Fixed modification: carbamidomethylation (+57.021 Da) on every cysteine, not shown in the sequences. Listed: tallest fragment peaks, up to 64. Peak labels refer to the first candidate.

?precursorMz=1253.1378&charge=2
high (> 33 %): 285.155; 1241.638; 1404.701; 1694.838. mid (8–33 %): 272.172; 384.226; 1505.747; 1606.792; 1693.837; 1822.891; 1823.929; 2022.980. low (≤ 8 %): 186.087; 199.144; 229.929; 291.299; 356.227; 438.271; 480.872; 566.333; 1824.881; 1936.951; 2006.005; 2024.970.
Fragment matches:
y2	272.17
y11	1241.64
y12	1404.70
y13	1505.75
y14	1606.79
y15	1693.84
y16	1822.89
y18	2022.98
b3	285.16
b4	384.23
a4	356.23
internal GQ	186.09
internal VV	199.14
y15 iso1	1694.84
Shortlist:
- VGQVVSLESTTYPGTTEEELLPR (fairly confident)
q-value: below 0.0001
From protein: UDP-N-acetyl-D-glucosamine 6-dehydrogenase (wbpA, G3XD94)
Protein positions: 124-146
Observed mass: 2504.261 Da
Order not shown by the fragments: V1-Q3, S6-L7, P13-L21, P22-R23

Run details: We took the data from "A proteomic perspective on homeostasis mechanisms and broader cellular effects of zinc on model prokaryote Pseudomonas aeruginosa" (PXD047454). The origin of the sample is Pseudomonas aeruginosa PAO1. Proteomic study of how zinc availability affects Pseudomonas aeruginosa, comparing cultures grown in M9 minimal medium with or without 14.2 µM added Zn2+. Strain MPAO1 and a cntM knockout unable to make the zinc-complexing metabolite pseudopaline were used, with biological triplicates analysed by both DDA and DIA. Peptides were produced with trypsin as the protease. Instrument of acquisition: Q Exactive.